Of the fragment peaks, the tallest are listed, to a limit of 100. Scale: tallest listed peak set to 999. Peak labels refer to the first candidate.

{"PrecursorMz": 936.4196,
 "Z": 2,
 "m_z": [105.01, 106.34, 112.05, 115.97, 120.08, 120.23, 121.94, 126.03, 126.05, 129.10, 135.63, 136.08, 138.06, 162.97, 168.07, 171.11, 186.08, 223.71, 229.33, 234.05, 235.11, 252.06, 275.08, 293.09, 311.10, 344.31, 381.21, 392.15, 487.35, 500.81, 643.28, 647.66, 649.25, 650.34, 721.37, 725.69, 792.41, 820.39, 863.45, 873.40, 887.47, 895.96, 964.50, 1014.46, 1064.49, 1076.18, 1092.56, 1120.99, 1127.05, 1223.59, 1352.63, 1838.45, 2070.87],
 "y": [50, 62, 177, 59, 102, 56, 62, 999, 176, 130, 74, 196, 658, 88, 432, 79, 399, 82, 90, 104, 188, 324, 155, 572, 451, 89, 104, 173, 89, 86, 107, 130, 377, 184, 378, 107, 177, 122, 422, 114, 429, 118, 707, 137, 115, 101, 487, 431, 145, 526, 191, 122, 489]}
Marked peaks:
- 650.34: y6
- 721.37: y7 +A
- 792.41: y8 +A
- 863.45: y9 +A
- 964.50: y10 +T
- 1092.56: y11 +Q
- 1223.59: y12 +M
- 1352.63: y13 +E
- 392.15: b3 +DFE
- 649.25: b5 +QE
- 129.10: y1-H2O
- 235.11: a2
- 120.08: Imm-F
Hits:
1. DFEQEMQTAAASSSLEK (prob. 0.99)
Intensity explained: 33%
Cleavages seen: 9 of 16
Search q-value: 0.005
Peptide ends: one end was not made by the enzyme

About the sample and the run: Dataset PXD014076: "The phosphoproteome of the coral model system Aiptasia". Species: Exaiptasia diaphana. Conditions of this sample: material: whole anemones; extract: TiO2 phosphopeptide enrichment after high pH fractionation. Cleavage enzyme: trypsin. Note that fragments of known charge are reported as if singly charged.